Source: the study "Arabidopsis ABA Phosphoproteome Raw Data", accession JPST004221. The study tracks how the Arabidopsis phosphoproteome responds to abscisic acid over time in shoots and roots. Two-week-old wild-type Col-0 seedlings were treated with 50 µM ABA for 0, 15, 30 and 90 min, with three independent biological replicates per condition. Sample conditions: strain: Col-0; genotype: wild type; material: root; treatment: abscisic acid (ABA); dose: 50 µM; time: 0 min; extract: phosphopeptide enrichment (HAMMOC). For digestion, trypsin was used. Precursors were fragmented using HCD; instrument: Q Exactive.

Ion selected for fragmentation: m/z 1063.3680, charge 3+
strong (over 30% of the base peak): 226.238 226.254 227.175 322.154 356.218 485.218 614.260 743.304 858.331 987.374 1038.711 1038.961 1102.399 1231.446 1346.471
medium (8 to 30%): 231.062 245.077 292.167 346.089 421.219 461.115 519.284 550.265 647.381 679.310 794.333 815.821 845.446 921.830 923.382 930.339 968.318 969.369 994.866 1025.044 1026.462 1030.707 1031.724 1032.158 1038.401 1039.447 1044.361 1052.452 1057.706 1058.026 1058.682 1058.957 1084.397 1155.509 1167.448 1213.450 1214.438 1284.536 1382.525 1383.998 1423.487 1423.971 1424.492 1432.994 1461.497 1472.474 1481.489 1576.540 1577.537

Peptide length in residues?
Its length is 24 residues.

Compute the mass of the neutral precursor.
Multiplying (m/z − 1.00728) by 3 gives a neutral mass of 3187.082 Da.

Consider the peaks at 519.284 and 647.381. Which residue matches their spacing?
The match is lysine (K): gap 128.097, residue mass 128.095.

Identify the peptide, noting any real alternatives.
IIEYKS[Phospho]ET[Phospho]EEDDDDDEDEDEEYM[Oxidation]R (prob. 99%)

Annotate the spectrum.
322.154 (y2) | 485.218 (y3) | 614.260 (y4) | 743.304 (y5) | 858.331 (y6) | 987.374 (y7) | 1102.399 (y8) | 1231.446 (y9) | 1346.471 (y10) | 1461.497 (y11) | 1576.540 (y12) | 968.318 (y15++) | 227.175 (b2) | 356.218 (b3) | 519.284 (b4) | 647.381 (b5) | 1382.525 (b10) | 421.219 (y3-CH4SO) | 550.265 (y4-CH4SO) | 679.310 (y5-CH4SO) | 794.333 (y6-CH4SO) | 923.382 (y7-CH4SO) | 969.369 (y7-H2O) | 1038.401 (y8-CH4SO) | 1084.397 (y8-H2O) | 1167.448 (y9-CH4SO) | 1472.474 (y22-H2O++) | 845.446 (b7-H3PO4) | 1026.462 (b8-H3PO4) | 1155.509 (b9-H3PO4) | 1284.536 (b10-H3PO4) | 930.339 (b15-H3PO4++) | 994.866 (b16-H3PO4++) | 1030.707 (precursor-H3PO4+++) | 231.062 (DD internal) | 245.077 (ED internal) | 292.167 (YK internal) | 346.089 (DDD internal) | 461.115 (DDDD internal) | 1577.537 (y12 isotope)

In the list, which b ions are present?
b2, b3, b4, b5 and b10.